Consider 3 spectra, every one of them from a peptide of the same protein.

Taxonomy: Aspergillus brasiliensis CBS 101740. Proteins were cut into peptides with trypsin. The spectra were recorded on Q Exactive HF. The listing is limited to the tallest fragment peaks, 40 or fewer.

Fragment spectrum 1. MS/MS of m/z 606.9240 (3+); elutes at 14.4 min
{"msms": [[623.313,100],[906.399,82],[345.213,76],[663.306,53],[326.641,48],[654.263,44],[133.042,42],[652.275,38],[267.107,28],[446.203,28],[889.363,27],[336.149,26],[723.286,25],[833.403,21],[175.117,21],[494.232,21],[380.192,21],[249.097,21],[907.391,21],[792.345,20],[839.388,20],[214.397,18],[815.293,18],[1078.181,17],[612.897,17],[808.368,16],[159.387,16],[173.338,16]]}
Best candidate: EHIGGC[+57.0215]C[+57.0215]VNEGC[+57.0215]TPTK 99%
Assigned peaks: 133.042 -> immonium C(cam) | 249.097 -> b2-H2O | 267.107 -> b2 | 345.213 -> y3 | 380.192 -> b3 | 494.232 -> b5 | 654.263 -> b6 | 663.306 -> y6 | 792.345 -> y7 | 889.363 -> y8-NH3 | 906.399 -> y8

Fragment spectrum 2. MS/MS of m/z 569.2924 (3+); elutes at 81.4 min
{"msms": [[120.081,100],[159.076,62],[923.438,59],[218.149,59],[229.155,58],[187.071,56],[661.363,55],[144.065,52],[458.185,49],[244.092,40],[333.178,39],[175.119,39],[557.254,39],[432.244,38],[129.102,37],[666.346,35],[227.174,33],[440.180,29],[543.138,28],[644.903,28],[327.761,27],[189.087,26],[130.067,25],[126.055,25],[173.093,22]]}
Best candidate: DAGVDVIIGEASFVDAK 99%
Assigned peaks: 120.081 -> immonium F | 129.102 -> y1-H2O | 159.076 -> a2 | 187.071 -> b2 | 218.149 -> y2 | 227.174 -> int(II) | 244.092 -> b3 | 333.178 -> y3 | 432.244 -> y4 | 440.180 -> b5-H2O | 458.185 -> b5 | 557.254 -> b6 | 666.346 -> y6 | 923.438 -> y9

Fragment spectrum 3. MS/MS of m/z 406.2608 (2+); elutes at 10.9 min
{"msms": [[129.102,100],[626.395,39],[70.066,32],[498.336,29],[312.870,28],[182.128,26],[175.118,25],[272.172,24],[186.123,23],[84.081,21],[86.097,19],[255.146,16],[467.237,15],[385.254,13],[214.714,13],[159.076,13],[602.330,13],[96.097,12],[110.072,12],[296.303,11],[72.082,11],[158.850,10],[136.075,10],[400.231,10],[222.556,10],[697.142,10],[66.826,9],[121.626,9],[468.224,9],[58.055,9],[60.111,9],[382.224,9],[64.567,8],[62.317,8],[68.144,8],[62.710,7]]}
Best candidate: GKQLLPR 99%
Assigned peaks: 70.066 -> immonium P | 84.081 -> immonium K-NH3 | 86.097 -> immonium L/I | 175.118 -> y1 | 186.123 -> b2 | 255.146 -> y2-NH3 | 272.172 -> y2 | 385.254 -> y3 | 498.336 -> y4 | 626.395 -> y5

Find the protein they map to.
FAD/NAD(P)-binding domain-containing protein (ASPBRDRAFT_56657, A0A1L9UDZ1).

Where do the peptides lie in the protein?
EHIGGCCVNEGCTPTK (38-53), DAGVDVIIGEASFVDAK (118-134), GKQLLPR (223-229).

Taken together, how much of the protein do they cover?
They account for 40 of the protein's 485 residues (8%).